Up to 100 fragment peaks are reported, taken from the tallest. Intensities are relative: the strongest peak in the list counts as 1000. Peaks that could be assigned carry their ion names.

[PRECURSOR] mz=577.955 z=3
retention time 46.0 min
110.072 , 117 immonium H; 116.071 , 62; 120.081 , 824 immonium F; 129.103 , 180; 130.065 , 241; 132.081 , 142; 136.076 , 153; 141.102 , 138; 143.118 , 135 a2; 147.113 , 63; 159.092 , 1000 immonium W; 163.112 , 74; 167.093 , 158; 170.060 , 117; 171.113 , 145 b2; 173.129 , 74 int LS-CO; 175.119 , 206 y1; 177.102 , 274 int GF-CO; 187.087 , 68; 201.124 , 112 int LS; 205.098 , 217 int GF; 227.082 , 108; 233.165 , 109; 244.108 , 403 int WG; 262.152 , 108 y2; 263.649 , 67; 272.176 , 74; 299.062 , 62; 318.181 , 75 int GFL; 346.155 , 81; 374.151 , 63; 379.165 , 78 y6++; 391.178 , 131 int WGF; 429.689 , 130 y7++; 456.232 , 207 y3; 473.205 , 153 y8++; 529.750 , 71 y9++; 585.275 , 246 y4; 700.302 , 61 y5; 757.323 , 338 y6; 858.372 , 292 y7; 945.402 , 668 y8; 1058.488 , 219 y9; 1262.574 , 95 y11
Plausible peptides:
1) LGIWGFLSTGDEH(+57.02)SR | fairly confident, 90%
Share of listed intensity explained: 76%; Bond coverage: 11 of 14; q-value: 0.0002; Observed mass: 1730.843 Da; Order not fixed by the main ion series: L1-G2, I3-W4, G5-F6

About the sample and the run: The sample under study is from Equus caballus. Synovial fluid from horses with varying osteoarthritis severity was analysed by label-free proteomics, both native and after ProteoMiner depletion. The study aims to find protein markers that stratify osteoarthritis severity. Sample conditions: material: synovial fluid; extract: native (no depletion). Proteins were digested with trypsin. Instrument of acquisition: Q Exactive.